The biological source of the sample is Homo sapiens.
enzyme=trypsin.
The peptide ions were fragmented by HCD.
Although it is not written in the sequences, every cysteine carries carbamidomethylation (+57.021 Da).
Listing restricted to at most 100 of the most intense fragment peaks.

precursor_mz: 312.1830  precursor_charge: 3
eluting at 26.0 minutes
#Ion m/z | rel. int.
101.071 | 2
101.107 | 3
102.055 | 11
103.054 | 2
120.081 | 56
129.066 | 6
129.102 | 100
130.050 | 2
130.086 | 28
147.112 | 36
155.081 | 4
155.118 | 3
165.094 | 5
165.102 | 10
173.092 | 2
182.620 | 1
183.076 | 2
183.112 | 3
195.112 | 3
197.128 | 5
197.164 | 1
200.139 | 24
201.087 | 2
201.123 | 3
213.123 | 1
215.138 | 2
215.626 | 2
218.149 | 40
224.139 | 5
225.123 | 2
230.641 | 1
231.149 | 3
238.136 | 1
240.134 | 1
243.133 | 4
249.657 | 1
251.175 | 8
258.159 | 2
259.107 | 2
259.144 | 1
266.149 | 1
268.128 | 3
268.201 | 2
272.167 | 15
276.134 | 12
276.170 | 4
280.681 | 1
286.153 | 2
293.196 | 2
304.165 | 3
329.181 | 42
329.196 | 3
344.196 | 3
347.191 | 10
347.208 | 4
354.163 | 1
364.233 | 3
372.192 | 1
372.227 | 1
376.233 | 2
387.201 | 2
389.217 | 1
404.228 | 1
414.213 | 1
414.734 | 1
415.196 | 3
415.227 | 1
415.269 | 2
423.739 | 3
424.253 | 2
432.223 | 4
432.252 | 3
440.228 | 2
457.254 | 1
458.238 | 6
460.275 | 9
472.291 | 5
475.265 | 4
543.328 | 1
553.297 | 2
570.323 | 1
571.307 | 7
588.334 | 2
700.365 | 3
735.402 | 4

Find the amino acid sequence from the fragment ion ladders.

The precursor appears at m/z 312.1830 with charge 3+; its neutral mass is 933.527 Da.

Here is the y series, read from the C-terminus and starting from water plus a proton (19.018):
y1 147.112: +128.094 = K
y2 218.149: +71.037 = A
y3 347.191: +129.042 = E
y4 460.275: +113.084 = L/I
y5 588.334: +128.059 = Q
y6 735.402: +147.068 = F
What remains between the final y ion and the whole peptide (MH+)? 199.13 = a gap consistent with A + K

Start at 1.007 (a proton) and follow the b series from the N-terminus:
b2 200.139: +199.132 = a gap consistent with A + K
b3 347.208: +147.069 = F
b4 475.265: +128.057 = Q

Combined: {199.132}FQLEAK. These steps give only the mass of each gap. Each L may be isoleucine.

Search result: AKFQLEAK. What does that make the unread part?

- AK: calculated 199.132, observed 199.132
Whole peptide: calculated 933.528 Da, measured 933.527.

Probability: 99%
What each peak is:
101.07 → imm Q
101.11 → imm K
102.06 → imm E
120.08 → imm F
129.10 → y1-H2O
130.09 → y1-NH3
147.11 → y1
165.09 → y3-H2O++
165.10 → b3-H2O++
173.09 → EA-CO internal
183.08 → EA-H2O internal
183.11 → b2-NH3
200.14 → b2
201.09 → EA internal
201.12 → y2-NH3
215.14 → LE-CO internal
218.15 → y2
225.12 → LE-H2O internal
230.64 → y4++
238.14 → b4++
243.13 → LE internal
276.13 → FQ internal
276.17 → KF internal
329.18 → y3-H2O
329.20 → b3-H2O
347.19 → y3
347.21 → b3
389.22 → FQL internal
404.23 → KFQ internal
423.74 → y7-NH3++
432.25 → y7++
457.25 → b4-H2O
458.24 → b4-NH3
460.28 → y4
475.27 → b4
570.32 → y5-H2O
571.31 → y5-NH3
588.33 → y5
700.37 → b6-NH3
735.40 → y6